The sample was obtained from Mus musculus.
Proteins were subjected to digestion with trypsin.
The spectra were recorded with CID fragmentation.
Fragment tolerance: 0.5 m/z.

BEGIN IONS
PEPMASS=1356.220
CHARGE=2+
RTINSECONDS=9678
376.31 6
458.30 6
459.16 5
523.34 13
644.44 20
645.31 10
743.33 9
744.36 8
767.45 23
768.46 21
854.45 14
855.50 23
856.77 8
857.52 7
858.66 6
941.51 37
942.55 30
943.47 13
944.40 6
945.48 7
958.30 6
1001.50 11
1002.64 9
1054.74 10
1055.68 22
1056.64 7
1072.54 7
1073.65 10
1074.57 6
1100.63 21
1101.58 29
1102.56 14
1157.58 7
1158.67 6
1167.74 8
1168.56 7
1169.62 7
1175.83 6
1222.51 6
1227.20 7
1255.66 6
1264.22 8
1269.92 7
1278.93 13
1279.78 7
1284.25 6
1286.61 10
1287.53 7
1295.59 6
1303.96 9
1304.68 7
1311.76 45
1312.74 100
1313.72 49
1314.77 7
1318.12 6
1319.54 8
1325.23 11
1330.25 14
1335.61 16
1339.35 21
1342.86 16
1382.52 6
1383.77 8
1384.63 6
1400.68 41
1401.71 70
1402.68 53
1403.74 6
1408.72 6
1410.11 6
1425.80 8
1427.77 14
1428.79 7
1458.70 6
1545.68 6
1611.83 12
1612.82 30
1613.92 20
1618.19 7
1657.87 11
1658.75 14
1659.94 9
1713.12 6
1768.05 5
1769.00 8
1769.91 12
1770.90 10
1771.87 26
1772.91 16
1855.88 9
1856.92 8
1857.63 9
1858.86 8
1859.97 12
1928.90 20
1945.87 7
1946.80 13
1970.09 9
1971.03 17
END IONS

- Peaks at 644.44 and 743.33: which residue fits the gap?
  Between the peaks lies a gap of 98.89, matching valine (V), for which the residue mass is 99.07.

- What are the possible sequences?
    [TMT6plex]-VEGEVNSGVGQDGSLLSSPFFK[TMT6plex] (confidence 99%)

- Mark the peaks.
  y1 376.31, y2 523.34, y4 767.45, y5 854.45, y6 941.51, y7 1054.74, y8 1167.74, y10 1311.76, y13 1611.83, y15 1768.05, b2 458.30, b4 644.44, b5 743.33, b8 1001.50, b9 1100.63, b10 1157.58, b12 1400.68, b15 1657.87, y11-H2O 1408.72, b12-NH3 1383.77, a9 1072.54, b4+i 645.31, b10+i 1158.67, b12-NH3+i 1384.63

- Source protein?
  Predicted gene, 58354 (Gm58354, A0AAQ4VMW9), residues 28 to 49.

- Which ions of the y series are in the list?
  y1, y2, y4, y5, y6, y7, y8, y10, y13 and y15.